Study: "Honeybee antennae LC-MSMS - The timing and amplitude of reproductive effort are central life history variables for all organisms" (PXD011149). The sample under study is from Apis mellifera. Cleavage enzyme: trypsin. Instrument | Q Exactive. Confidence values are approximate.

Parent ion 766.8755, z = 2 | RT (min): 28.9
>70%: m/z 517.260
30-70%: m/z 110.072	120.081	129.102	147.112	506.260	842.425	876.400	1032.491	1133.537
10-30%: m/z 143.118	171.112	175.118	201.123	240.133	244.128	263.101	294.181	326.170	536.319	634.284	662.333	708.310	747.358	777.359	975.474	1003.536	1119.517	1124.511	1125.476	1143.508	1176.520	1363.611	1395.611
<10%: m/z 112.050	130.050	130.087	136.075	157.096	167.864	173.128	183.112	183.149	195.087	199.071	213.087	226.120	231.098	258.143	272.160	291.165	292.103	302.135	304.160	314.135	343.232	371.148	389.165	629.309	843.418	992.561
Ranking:
* VGSLGNDLDATDVEK: 99%
Mods: none
Mass error: -0.1 ppm
Cleavages seen: 6 of 14
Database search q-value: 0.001
Source protein: Septin (LOC412647, A0A7M7MNK3)
Annotated peaks: 129.10 [a2]; 130.09 [y1-NH3]; 147.11 [y1]; 157.10 [b2]; 226.12 [b3-H2O]; 244.13 [b3]; 258.14 [y2-H2O]; 662.33 [y6]; 777.36 [y7]; 1119.52 [y10]
Apparently also in the isolation window: FDQGEDPLDPESGK [z=2] - 263.10 [b2]; 291.17 [y3]; 517.26 [y5]; 842.43 [y8]; 1143.51 [y11]